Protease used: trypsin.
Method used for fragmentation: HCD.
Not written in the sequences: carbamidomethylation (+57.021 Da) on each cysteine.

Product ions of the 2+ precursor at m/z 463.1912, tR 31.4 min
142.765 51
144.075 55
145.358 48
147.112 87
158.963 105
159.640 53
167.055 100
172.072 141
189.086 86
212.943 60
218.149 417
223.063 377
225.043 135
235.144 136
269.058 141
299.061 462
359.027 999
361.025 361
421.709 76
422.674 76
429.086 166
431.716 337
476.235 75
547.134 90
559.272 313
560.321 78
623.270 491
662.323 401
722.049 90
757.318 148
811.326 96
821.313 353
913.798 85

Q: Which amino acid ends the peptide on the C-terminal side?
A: Residue: lysine (K).

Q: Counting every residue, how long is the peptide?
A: 8 amino acid residues.

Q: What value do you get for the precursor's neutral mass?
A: 924.368 Da, found by subtracting 1.00728 from the m/z and multiplying the difference by 2.

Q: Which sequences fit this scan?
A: NGMM[+15.9949]EEAK [high, 98%]

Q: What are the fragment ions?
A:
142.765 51 ?
144.075 55 a2
145.358 48 ?
147.112 87 y1
158.963 105 ?
159.640 53 ?
167.055 100 ?
172.072 141 b2
189.086 86 ?
212.943 60 ?
218.149 417 y2
223.063 377 ?
225.043 135 ?
235.144 136 ?
269.058 141 ?
299.061 462 ?
359.027 999 ?
361.025 361 ?
421.709 76 ?
422.674 76 ?
429.086 166 ?
431.716 337 ?
476.235 75 y4
547.134 90 ?
559.272 313 y5-CH4SO
560.321 78 ?
623.270 491 y5
662.323 401 ?
722.049 90 ?
757.318 148 ?
811.326 96 y7
821.313 353 ?
913.798 85 ?

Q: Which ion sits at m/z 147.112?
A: m/z 147.112 is assigned as y1, that is, the last residue (K), charge 1+.